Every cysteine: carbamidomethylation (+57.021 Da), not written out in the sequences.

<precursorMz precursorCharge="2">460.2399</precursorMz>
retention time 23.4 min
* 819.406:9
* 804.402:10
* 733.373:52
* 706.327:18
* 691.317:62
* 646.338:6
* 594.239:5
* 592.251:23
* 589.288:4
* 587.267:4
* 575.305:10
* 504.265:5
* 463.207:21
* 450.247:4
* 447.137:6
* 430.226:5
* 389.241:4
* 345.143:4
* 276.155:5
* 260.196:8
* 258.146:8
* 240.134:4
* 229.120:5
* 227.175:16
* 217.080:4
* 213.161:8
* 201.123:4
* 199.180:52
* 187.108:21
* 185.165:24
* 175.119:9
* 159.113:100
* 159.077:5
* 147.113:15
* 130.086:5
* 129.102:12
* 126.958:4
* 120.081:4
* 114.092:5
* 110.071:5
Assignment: SVSAADLEK
Conf.: 0.99
Runners-up: none found
Error: -0.6 ppm | Bonds covered: 7 of 8 | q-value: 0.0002 | Order not shown by the fragments: S1-V2
Peak identities:
* 819.406:9 (?)
* 804.402:10 (?)
* 733.373:52 (y7)
* 706.327:18 (?)
* 691.317:62 (?)
* 646.338:6 (y6)
* 594.239:5 (?)
* 592.251:23 (?)
* 589.288:4 (?)
* 587.267:4 (?)
* 575.305:10 (y5)
* 504.265:5 (y4)
* 463.207:21 (?)
* 450.247:4 (?)
* 447.137:6 (?)
* 430.226:5 (?)
* 389.241:4 (y3)
* 345.143:4 (internal-SAAD)
* 276.155:5 (y2)
* 260.196:8 (?)
* 258.146:8 (y2-H2O)
* 240.134:4 (?)
* 229.120:5 (internal-DL)
* 227.175:16 (?)
* 217.080:4 (?)
* 213.161:8 (?)
* 201.123:4 (internal-DL-CO)
* 199.180:52 (?)
* 187.108:21 (b2)
* 185.165:24 (?)
* 175.119:9 (?)
* 159.113:100 (a2)
* 159.077:5 (internal-SA)
* 147.113:15 (y1)
* 130.086:5 (y1-NH3)
* 129.102:12 (y1-H2O)
* 126.958:4 (?)
* 120.081:4 (?)
* 114.092:5 (?)
* 110.071:5 (?)

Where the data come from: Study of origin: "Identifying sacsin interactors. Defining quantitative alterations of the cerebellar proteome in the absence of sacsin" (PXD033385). The study covers Homo sapiens and Mus musculus. Conditions of this sample: strain: C57BL/6; material: cerebellum; genotype: Sacs knockout; extract: whole tissue lysate (8 M urea); method: Orbitrap Exploris 480. Protease: trypsin. The fragments were produced by HCD.